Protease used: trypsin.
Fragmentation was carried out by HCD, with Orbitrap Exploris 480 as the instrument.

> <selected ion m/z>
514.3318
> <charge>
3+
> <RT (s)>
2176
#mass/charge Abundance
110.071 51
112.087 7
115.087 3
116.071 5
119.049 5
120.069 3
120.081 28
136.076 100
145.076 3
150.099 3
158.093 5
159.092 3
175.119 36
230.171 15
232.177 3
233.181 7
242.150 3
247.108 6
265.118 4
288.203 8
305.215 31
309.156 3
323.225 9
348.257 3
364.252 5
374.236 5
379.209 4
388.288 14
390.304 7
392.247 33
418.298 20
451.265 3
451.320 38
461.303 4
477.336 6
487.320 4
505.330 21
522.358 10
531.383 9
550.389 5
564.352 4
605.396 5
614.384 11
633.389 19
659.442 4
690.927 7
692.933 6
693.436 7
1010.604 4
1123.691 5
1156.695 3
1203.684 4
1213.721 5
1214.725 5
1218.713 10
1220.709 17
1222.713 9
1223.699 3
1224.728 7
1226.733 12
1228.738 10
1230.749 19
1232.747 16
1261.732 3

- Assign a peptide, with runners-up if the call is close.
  {"(+304.21)-ILQAGFK(+304.21)R": "very strong, 99%"}

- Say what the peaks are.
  [(112.087, "immonium R-NH3"), (120.081, "immonium F"), (158.093, "y1-NH3"), (175.119, "y1"), (305.215, "cleaved tag"), (390.304, "a1"), (418.298, "b1"), (531.383, "b2"), (659.442, "b3"), (1010.604, "y6"), (1123.691, "y7")]

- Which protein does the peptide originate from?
  Microtubule-associated protein RP/EB family member 1 (MAPRE1, Q15691), residues 77 to 84.

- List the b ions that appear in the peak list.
  b1, b2 and b3.

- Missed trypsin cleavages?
  1 left uncut: after K7.